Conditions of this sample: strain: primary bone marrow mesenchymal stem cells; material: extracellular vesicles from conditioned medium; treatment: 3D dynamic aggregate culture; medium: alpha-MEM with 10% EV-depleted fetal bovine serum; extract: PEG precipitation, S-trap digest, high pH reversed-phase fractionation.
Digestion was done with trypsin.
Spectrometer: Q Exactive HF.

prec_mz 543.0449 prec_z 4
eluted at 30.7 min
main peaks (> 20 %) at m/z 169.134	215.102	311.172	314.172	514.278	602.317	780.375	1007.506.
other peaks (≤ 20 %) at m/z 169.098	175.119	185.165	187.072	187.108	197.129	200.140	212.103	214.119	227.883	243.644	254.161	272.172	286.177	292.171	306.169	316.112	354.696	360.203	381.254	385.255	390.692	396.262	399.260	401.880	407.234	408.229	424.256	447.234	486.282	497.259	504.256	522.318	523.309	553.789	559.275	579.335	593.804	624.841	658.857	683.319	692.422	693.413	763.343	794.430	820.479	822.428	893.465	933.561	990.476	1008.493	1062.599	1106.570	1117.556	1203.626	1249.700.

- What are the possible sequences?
  PRPYPPNVGEEIQIGHIPR (confidence 99%)

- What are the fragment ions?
  int. PNV = 311.172 | b4 = 514.278 | y5 = 579.335 | y2 = 272.172 | b7 = 822.428 | b5(2+) = 306.169 | y7 = 820.479 | y6 = 692.422 | y1 = 175.119 | a4 = 486.282 | b2 = 254.161 | y11(2+) = 624.841 | int. GEE = 316.112 | y4 = 522.318 | y9 = 1062.599 | b6(2+) = 354.696 | y3 = 385.255 | y8 = 933.561 | a7 = 794.430